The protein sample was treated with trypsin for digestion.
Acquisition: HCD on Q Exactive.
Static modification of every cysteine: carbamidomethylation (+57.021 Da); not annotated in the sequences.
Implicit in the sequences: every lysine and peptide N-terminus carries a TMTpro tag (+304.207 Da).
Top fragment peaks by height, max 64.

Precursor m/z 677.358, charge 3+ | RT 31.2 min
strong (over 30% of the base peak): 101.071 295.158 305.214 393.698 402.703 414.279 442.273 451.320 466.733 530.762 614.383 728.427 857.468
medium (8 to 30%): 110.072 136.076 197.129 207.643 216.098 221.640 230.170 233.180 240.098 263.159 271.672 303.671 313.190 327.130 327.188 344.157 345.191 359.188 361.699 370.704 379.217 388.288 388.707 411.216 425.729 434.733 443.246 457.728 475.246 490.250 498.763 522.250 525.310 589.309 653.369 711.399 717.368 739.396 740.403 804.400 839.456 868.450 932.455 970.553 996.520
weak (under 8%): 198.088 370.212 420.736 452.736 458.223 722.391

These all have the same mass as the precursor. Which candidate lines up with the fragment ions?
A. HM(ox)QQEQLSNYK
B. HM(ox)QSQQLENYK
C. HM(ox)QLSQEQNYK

It is B, HM(ox)QSQQLENYK. Matched b and y fragment ions: 9 for A, 16 for B and 9 for C.

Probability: 0.99
Fragment matches: 442.273: b1, 451.320: y1, 614.383: y2, 466.733: b5^2, 728.427: y3, 101.071: immonium Q, 414.279: a1, 402.703: b4^2, 530.762: b6^2, 857.468: y4, 295.158: b2^2, 305.214: cleaved tag, 393.698: b4-H2O^2, 359.188: b3^2, 525.310: b2-CH4SO, 653.369: b3-CH4SO, 589.309: b2, 457.728: b5-H2O^2, 717.368: b3, 221.640: b1^2, 216.098: int QS, 110.072: immonium H, 136.076: immonium Y, 839.456: y4-H2O, 970.553: y5, 932.455: b5, 740.403: b4-CH4SO, 804.400: b4, 711.399: y3-NH3, 522.250: b6-NH3^2, 344.157: int QSQ, 996.520: b6-CH4SO, 458.223: b5-NH3^2, 198.088: int QS-H2O, 370.212: int QQL